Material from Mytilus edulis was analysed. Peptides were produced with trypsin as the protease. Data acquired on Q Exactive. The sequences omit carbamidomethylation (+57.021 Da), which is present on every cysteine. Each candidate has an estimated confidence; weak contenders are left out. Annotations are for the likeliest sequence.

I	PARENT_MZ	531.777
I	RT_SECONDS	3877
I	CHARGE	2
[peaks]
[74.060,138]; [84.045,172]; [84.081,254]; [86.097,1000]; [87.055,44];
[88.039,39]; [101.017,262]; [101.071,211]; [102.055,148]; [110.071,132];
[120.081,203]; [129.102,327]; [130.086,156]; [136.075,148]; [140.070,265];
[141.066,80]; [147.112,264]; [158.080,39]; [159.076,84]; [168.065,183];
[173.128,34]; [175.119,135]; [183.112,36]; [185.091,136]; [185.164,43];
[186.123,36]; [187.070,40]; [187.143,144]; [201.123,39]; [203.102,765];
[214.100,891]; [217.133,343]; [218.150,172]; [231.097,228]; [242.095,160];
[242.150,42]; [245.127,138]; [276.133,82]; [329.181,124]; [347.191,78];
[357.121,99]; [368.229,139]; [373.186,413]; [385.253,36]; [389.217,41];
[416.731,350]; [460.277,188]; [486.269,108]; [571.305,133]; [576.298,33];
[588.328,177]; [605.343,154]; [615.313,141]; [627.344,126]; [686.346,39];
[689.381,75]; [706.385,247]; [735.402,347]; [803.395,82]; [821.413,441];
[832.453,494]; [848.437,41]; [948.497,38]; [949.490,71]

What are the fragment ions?
147.112 (y_1 +K) | 218.150 (y_2 +A) | 347.191 (y_3 +E) | 460.277 (y_4 +L) | 588.328 (y_5 +Q) | 735.402 (y_6 +F) | 832.453 (y_7 +P) | 416.731 (y_7^2) | 231.097 (b_2 +TE) | 129.102 (y_1-H2O) | 130.086 (y_1-NH3) | 201.123 (y_2-NH3) | 329.181 (y_3-H2O) | 571.305 (y_5-NH3) | 74.060 (a_1) | 203.102 (a_2) | 217.133 (internal PF-CO) | 242.150 (internal QL) | 245.127 (internal PF) | 276.133 (internal FQ) | 373.186 (internal PFQ) | 389.217 (internal FQL) | 486.269 (internal PFQL) | 615.313 (internal PFQLE) | 686.346 (internal PFQLEA) | 84.045 (E-H2O immonium) | 84.081 (K-NH3 immonium) | 86.097 (L/I immonium) | 101.071 (Q immonium) | 102.055 (E immonium) | 120.081 (F immonium)

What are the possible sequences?
* TEPFQLEAK | almost certain

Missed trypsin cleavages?
No site was missed.

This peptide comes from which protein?
HSPA4 (MEDL_61078, A0A8S3UTD7), residues 439 to 447; the same sequence is also encoded elsewhere (other genes: 1).